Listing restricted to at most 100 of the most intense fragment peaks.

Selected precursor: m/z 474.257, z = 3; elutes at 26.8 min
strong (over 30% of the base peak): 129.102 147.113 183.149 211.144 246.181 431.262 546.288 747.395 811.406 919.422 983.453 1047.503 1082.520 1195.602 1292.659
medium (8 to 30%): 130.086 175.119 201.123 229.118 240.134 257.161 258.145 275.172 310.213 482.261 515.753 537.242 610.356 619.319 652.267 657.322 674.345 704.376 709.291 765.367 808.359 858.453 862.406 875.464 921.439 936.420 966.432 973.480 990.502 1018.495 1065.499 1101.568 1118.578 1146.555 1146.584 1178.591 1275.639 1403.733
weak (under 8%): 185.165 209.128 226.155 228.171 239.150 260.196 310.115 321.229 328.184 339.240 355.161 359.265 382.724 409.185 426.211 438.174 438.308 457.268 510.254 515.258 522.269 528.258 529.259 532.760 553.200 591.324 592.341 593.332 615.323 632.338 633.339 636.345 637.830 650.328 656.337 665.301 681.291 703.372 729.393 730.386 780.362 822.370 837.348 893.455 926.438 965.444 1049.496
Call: KPLVGDHQN(+0.98)GVQK [99%]
Chemical formula: C61H101N19O20 | Theoretical neutral mass: 1419.7470 Da | Precursor neutral mass: 1419.749 Da | Order not shown by the fragments: G10-V11
Peak annotations:
ion	m/z
y10	1082.520
y12	1292.659
y9	983.453
y1-18	129.102
b4-17^2	211.144
y11	1195.602
y5	546.288
y7	811.406
y1	147.113
y4	431.262
b9	990.502
y2-17	258.145
y6-17	657.322
y12-17	1275.639
y10-17	1065.499
y1-17	130.086
y9-17	966.432
int PLVGDH	619.319
b8	875.464
b6	610.356
b11	1146.584
y2-18	257.161
y2	275.172
int PLVGD	482.261
y11-17	1178.591
b8-17	858.453
y6	674.345
int PLV	310.213
b9-17	973.480
b10-17^2	515.753
b2	226.155
b3-18	321.229
int GDHQ	438.174
y5-17	529.259
b12^2	637.830
b6-17	593.332
y9-18	965.444
int VGDH	409.185
b10-18^2	515.258
b2-17	209.128
y8	926.438
b6-18	592.341
b3	339.240
y10-18^2	532.760
int GDH	310.115
b7-17	730.386
b4	438.308

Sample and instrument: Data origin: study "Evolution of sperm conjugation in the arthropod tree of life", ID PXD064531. The sample: organism: Cuerna striata; material: spermatostyles (pooled from several males); extract: SDS-PAGE gel slice, in-gel tryptic digest; fraction: gel slice 2. The sample was digested using trypsin. The peptides were measured on Orbitrap Fusion Lumos.